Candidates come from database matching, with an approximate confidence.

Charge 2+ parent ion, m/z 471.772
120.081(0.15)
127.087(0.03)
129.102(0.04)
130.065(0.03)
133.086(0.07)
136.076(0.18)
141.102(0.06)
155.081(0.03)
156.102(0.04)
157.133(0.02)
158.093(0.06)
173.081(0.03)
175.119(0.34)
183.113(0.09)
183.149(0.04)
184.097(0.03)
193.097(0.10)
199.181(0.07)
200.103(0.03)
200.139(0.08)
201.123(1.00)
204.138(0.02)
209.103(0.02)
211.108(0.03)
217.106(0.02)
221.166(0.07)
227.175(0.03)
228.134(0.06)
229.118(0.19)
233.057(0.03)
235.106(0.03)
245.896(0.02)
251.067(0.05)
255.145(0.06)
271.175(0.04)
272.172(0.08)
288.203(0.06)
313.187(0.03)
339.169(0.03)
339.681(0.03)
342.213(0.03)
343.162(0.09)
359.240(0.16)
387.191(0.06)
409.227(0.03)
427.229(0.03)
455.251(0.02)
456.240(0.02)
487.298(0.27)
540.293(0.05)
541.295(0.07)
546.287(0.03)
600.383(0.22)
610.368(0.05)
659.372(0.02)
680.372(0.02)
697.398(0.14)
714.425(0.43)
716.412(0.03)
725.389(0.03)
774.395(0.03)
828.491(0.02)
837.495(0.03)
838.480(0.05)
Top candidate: DLNLQAIR (0.99)
Formula: C40H71N13O13; Monoisotopic mass: 941.5294 Da; Share of listed intensity explained: 62%; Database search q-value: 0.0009; From protein: HRDC domain-containing protein (PTSG_07367, F2UJ77); Position in protein: 198-205
Fragment ions: 158.093 -> y1-NH3, 175.119 -> y1, 200.103 -> internal QA, 200.139 -> internal LN-CO, 201.123 -> a2, 211.108 -> b2-H2O, 228.134 -> internal LN, 229.118 -> b2, 271.175 -> y2-NH3, 288.203 -> y2, 313.187 -> internal LQA, 342.213 -> y3-NH3, 343.162 -> b3, 359.240 -> y3, 427.229 -> internal NLQA, 456.240 -> b4, 487.298 -> y4, 600.383 -> y5, 697.398 -> y6-NH3, 714.425 -> y6

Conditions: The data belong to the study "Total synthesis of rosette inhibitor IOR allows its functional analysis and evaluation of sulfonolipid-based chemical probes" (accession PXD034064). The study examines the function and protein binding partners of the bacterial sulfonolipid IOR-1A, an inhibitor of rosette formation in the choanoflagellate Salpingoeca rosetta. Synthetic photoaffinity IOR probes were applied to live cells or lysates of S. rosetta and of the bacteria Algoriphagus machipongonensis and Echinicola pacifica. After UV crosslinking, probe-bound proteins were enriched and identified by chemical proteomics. Enzyme used for proteolysis: trypsin.